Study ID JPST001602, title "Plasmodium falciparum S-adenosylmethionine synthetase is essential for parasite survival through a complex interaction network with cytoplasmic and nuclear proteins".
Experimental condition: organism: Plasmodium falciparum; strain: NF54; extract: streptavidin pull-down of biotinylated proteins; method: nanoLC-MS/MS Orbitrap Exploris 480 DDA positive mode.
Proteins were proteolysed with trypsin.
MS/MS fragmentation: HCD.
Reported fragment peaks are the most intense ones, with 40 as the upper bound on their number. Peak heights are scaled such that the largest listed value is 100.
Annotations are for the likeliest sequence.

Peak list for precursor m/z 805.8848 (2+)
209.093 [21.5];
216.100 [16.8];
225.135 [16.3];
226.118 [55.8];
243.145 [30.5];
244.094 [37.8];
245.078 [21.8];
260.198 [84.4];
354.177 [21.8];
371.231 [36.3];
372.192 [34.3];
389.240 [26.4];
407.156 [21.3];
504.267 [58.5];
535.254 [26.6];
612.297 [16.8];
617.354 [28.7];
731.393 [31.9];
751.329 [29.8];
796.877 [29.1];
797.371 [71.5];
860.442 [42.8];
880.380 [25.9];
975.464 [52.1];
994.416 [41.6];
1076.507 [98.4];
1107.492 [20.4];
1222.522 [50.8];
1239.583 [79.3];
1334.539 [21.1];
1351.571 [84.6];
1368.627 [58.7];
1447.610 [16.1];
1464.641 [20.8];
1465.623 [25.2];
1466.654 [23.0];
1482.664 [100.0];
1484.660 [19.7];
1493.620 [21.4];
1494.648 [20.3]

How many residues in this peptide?
Its length is 13 residues.

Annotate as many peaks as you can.
y2 +IK 260.198; y3 +E 389.240; y4 +D 504.267; y5 +I 617.354; y6 +N 731.393; y7 +E 860.442; y8 +D 975.464; y9 +T 1076.507; y10 +Y 1239.583; y11 +E 1368.627; y12 +N 1482.664; b2 +KN 243.145; b3 +E 372.192; b4 +Y 535.254; b6 +TD 751.329; b7 +E 880.380; b8 +N 994.416; b9 +I 1107.492; b10 +D 1222.522; b11 +E 1351.571; b12 +I 1464.641; y3-H2O 371.231; y12-NH3 1465.623; b2-H2O 225.135; b2-NH3 226.118; b3-H2O 354.177; b11-NH3 1334.539; b12-NH3 1447.610; prec-H2O^2 796.877; prec-NH3^2 797.371; internal-NE-CO 216.100; internal-NE 244.094; internal-DE 245.078; internal-NEY 407.156

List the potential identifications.
KNEYTDENIDEIK
Confidence: 99%
Next best: none

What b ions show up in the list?
b2, b3, b4, b6, b7, b8, b9, b10, b11 and b12.